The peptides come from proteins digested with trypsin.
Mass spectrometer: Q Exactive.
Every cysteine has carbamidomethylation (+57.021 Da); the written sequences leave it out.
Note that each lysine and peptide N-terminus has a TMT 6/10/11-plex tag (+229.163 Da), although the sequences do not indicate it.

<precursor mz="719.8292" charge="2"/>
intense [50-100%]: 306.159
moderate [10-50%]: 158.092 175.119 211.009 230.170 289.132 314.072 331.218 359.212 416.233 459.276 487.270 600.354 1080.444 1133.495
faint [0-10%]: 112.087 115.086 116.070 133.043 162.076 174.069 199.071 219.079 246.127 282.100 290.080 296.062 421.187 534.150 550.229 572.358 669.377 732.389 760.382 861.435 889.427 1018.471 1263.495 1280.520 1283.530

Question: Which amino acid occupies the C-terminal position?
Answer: Arginine, written R.

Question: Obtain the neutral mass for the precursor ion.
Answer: A neutral mass of 1437.644 Da follows from (m/z − 1.00728) × 2.

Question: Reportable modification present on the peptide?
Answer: Modifications to report: none.

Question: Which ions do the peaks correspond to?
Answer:
mz,ion
175.119,y1
306.159,y2
421.187,y3
550.229,y4
760.382,b4
889.427,b5
1018.471,b6
1133.495,b7
158.092,y1-NH3
289.132,y2-NH3
732.389,a4
861.435,a5
112.087,R-NH3 immonium
133.043,C(cam) immonium
230.170,cleaved tag

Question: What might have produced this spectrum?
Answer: CIQEEEDMR
Posterior probability: 0.99

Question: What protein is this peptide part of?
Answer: Protein SLFN14 (SLFN14, P0C7P3), residues 176 to 184.

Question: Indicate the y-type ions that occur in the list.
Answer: y1, y2, y3 and y4.

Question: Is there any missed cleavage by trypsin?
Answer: No missed sites.